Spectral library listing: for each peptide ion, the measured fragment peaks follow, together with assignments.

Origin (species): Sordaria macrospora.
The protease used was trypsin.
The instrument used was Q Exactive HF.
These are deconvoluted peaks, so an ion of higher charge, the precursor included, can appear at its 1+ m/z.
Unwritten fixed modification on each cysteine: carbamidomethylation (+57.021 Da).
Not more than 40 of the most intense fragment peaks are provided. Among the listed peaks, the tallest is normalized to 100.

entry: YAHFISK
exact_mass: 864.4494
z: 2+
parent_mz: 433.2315
70.066 : 29
72.082 : 24
84.081 : 48 <imm. K-NH3>
86.097 : 21 <imm. L/I>
110.072 : 36 <imm. H>
115.087 : 5
120.081 : 10 <imm. F>
129.103 : 66 <y1-H2O>
130.087 : 20 <y1-NH3>
136.076 : 79 <imm. Y>
143.119 : 6
147.113 : 25 <y1>
157.097 : 5
159.113 : 5
175.120 : 10
199.108 : 6
207.113 : 35 <a2>
209.104 : 13 <internal-AH>
216.134 : 9 <y2-H2O>
234.145 : 24 <y2>
235.108 : 8 <b2>
257.140 : 8 <internal-HF-CO>
258.145 : 9
261.156 : 5
276.156 : 5
285.135 : 23 <internal-HF>
346.714 : 11
351.701 : 15 <y6(2+)>
356.171 : 16 <internal-AHF>
372.167 : 25 <b3>
380.207 : 12
398.220 : 8 <internal-HFI>
440.259 : 7
491.242 : 5 <a4>
494.298 : 19 <y4>
519.235 : 11 <b4>
631.357 : 57 <y5>
702.390 : 6 <y6>
709.448 : 100
865.549 : 40
Estimated confidence: firm, 99%

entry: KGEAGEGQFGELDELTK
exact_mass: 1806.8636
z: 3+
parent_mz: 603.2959
129.066 : 8 <internal-AG>
129.103 : 13 <y1-H2O>
136.076 : 10
147.113 : 11 <y1>
159.077 : 7 <internal-GE-CO>
173.129 : 7
175.119 : 8
186.088 : 11 <internal-GQ>
187.072 : 19 <internal-GE>
201.124 : 10
205.098 : 7 <internal-FG>
245.077 : 9 <internal-DE>
248.161 : 20 <y2>
249.161 : 10
330.166 : 9
358.162 : 14 <internal-ELD>
361.245 : 16 <y3>
386.204 : 10 <b4>
443.229 : 10 <b5>
490.289 : 17 <y4>
554.261 : 9 <b6-H2O>
572.269 : 35 <b6>
605.314 : 36 <y5>
611.278 : 8 <b7-H2O>
629.292 : 22 <b7>
646.316 : 44
687.369 : 10
718.400 : 46 <y6>
739.337 : 8 <b8-H2O>
740.328 : 16 <b8-NH3>
757.348 : 83 <b8>
778.460 : 22
847.442 : 20 <y7>
904.461 : 76 <y8>
962.495 : 8
1051.533 : 25 <y9>
1077.557 : 10
1090.482 : 9 <b11>
1187.628 : 11
1205.646 : 100
Estimated confidence: firm, 99%